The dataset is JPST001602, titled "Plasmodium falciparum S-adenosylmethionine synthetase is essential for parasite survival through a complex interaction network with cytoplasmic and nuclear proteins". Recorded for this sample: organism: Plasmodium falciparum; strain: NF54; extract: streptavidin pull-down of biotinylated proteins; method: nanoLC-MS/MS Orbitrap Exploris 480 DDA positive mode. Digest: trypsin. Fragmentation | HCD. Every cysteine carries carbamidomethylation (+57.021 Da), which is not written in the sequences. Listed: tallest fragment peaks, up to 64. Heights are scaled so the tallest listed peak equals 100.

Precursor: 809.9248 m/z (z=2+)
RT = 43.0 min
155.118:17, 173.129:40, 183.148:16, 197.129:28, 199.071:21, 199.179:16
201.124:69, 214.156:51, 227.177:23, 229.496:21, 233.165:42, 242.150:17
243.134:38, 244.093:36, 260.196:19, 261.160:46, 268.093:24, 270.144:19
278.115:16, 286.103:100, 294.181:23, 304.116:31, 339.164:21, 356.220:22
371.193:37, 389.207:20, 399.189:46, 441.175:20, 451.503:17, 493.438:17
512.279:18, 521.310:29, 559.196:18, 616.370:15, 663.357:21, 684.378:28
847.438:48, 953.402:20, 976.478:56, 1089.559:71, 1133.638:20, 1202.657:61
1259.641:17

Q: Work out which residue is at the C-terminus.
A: Lysine, i.e. K.

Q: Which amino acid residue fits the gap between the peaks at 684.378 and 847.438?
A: Spacing 163.060 -> tyrosine (Y), residue mass 163.063.

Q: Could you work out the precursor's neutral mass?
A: Subtract 1.00728 from the m/z and multiply the result by 2: 1617.835 Da.

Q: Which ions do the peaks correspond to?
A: {"y2 +FK": 294.181, "y4 +NI": 521.310, "y5 +Y": 684.378, "y6 +Y": 847.438, "y7 +E": 976.478, "y8 +L": 1089.559, "y9 +L": 1202.657, "b3 +ESS": 304.116, "b2-H2O": 199.071, "b3-H2O": 286.103, "b4-H2O": 399.189, "b5-H2O": 512.279, "int LLE": 356.220, "int YYN": 441.175}

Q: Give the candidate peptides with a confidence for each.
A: ESSILLEYYNIFK
Confidence: 99%

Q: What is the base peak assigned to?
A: At m/z 286.103 the ion is b3-H2O, which denotes the first 3 residues (ESS), charge 1+ after loss of water.

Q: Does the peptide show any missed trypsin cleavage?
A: None were missed.